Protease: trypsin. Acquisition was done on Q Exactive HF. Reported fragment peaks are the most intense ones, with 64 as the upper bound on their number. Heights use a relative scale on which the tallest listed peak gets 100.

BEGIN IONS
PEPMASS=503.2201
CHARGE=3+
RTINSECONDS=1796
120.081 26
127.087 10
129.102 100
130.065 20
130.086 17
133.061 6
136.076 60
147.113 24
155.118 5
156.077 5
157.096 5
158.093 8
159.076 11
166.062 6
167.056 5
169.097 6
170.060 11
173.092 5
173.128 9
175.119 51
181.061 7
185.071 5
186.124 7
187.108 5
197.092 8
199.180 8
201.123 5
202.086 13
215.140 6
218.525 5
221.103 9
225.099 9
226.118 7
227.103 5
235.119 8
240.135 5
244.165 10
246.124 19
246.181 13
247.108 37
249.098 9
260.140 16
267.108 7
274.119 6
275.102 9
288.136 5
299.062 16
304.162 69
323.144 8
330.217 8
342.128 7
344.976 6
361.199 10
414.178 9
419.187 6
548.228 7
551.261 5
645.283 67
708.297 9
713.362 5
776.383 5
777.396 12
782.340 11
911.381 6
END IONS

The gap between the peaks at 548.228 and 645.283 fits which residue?
Between the peaks lies a gap of 97.055, matching proline (P), for which the residue mass is 97.053.

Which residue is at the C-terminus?
Arginine (R)

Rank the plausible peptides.
QYGTFEHPEDER
Confidence: very high, 99%

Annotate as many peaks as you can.
120.081 = immonium F, 136.076 = immonium Y, 158.093 = y1-NH3+, 175.119 = y1+, 274.119 = b2-H2O+, 275.102 = b2-NH3+, 304.162 = y2+, 323.144 = y5++, 342.128 = internal-PED, 414.178 = internal-FEH, 419.187 = y3+, 548.228 = y4+, 645.283 = y5+, 708.297 = b6-H2O+, 782.340 = y6+, 911.381 = y7+

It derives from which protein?
Adenosine deaminase CECR1-A (IFM53868_10454, A0ABQ1BE83, Aspergillus udagawae), residues 85 to 96 (other genes whose proteins hold it: 6).

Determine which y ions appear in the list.
y1, y2, y3, y4, y5, y6 and y7.

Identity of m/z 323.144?
The signal at m/z 323.144 is annotated y5++: the last 5 residues (PEDER), charge 2+.

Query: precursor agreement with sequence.
Calc. m/z 503.2198, error +0.6 ppm.